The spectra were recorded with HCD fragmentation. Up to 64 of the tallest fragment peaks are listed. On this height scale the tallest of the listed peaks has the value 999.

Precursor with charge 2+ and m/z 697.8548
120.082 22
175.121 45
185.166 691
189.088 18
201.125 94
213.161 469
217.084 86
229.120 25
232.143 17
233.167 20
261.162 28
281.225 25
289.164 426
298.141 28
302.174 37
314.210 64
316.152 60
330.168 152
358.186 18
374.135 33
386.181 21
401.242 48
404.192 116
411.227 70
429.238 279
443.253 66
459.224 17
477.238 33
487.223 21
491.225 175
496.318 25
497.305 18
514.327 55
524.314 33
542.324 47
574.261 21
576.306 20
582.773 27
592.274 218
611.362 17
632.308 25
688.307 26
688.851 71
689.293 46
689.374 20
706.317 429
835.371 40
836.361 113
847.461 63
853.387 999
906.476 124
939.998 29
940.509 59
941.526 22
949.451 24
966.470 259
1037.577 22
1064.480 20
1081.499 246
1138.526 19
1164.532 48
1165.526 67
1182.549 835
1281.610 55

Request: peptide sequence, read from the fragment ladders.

The precursor at m/z 697.8548, charge 2+, has a neutral mass of 1393.695 Da.

y ions, from the C-terminus, starting at water plus a proton (19.018):
y1 175.121: +156.103 = R
y2 232.143: +57.022 = G
y3 289.164: +57.021 = G
y4 404.192: +115.028 = D
y5 491.225: +87.033 = S
y6 592.274: +101.049 = T
y7 706.317: +114.043 = N
y8 853.387: +147.070 = F
y9 966.470: +113.083 = L/I
y10 1081.499: +115.029 = D
y11 1182.549: +101.050 = T
y12 1281.610: +99.061 = V
Between the last y ion and the whole peptide (MH+): 113.09 = L/I

Here is the b series, read from the N-terminus and starting from a proton (1.007):
b2 213.161: +212.154 = a gap that could be L/I + V
b3 314.210: +101.049 = T
b4 429.238: +115.028 = D
b5 542.324: +113.086 = L/I

Assigned peptide IVTDIFNTSDGGR, theoretical mass 1393.684 Da. The masses do not tell L from I, so that choice is not read from the ladders.

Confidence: confident, 99%
Fragment matches: y8 = 853.39, y11 = 1182.55, a2 = 185.17, b2 = 213.16, y7 = 706.32, y3 = 289.16, b4 = 429.24, y9 = 966.47, y10 = 1081.50, y6 = 592.27, y5 = 491.23, TDI internal = 330.17, y4 = 404.19, y8-NH3 = 836.36, VT internal = 201.13, TD internal = 217.08, p-H2O++ = 688.85, b4-H2O = 411.23, y11-NH3 = 1165.53, b3 = 314.21, VTD internal = 316.15, a5 = 514.33, y12 = 1281.61, a4 = 401.24, y11-H2O = 1164.53, b5 = 542.32, y7-NH3 = 689.29, y1 = 175.12, y8-H2O = 835.37, TDIF internal = 477.24, b5-H2O = 524.31, VTD-H2O internal = 298.14, IF internal = 261.16, y11-H2O++ = 582.77, y7-H2O = 688.31, DI internal = 229.12, y12-H2O++ = 632.31, y9-NH3 = 949.45, imm F = 120.08, y4-H2O = 386.18, y6-H2O = 574.26, IF-CO internal = 233.17, y10-NH3 = 1064.48, TS internal = 189.09, y2 = 232.14